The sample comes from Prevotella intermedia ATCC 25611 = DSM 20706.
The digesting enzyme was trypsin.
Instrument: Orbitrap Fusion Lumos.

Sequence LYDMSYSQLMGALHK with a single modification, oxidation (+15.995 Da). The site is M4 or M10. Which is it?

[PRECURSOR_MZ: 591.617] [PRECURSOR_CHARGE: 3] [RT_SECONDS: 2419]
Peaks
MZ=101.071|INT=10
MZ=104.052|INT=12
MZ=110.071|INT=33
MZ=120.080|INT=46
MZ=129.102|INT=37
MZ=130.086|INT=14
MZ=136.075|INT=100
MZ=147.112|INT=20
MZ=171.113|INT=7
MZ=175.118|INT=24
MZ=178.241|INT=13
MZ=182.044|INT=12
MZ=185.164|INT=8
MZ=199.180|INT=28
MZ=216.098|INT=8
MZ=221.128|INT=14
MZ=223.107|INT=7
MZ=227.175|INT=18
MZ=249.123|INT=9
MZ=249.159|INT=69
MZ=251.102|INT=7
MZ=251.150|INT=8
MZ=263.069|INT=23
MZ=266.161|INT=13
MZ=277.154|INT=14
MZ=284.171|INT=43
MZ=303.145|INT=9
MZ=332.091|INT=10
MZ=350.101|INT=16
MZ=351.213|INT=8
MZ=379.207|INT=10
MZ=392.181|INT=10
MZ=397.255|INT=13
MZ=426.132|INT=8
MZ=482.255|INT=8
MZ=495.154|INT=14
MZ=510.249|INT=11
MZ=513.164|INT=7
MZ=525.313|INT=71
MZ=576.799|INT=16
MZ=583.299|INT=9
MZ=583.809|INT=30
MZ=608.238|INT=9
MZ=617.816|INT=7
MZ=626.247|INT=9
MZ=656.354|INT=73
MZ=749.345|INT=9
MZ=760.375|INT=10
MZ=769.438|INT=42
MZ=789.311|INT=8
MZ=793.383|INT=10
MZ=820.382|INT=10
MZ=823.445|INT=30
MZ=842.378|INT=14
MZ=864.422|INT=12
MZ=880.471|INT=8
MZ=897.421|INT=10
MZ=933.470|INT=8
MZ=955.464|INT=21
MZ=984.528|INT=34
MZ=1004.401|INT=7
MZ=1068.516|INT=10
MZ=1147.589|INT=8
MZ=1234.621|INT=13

It sits on M4: LYDM[Oxidation]SYSQLMGALHK. Agreement with y_6 at 656.354, y_7 at 769.438 and y_9 at 984.528 is found for M4 but not for M10.

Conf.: 99%
Ion assignments: 136.075 (imm(Y)); 656.354 (y_6); 525.313 (y_5); 249.159 (a_2); 284.171 (y_2); 769.438 (y_7); 129.102 (y_1-H2O); 984.528 (y_9); 110.071 (imm(H)); 263.069 (int(DM[Oxidation])); 147.112 (y_1); 350.101 (int(DM[Oxidation]S)); 277.154 (b_2); 130.086 (y_1-NH3); 397.255 (y_3); 266.161 (y_2-H2O); 1234.621 (y_11); 104.052 (imm(M)); 379.207 (int(GALH)); 392.181 (b_3); 101.071 (imm(Q)); 332.091 (int(DM[Oxidation]S-H2O)); 608.238 (b_5-H2O); 626.247 (b_5); 216.098 (int(SQ)); 880.471 (y_8-NH3); 251.150 (int(LH)); 789.311 (b_6); 1147.589 (y_10); 426.132 (int(YDM[Oxidation])); 513.164 (int(YDM[Oxidation]S)); 617.816 (y_11^2+); 1004.401 (b_8); 223.107 (int(SY-CO)); 251.102 (int(SY))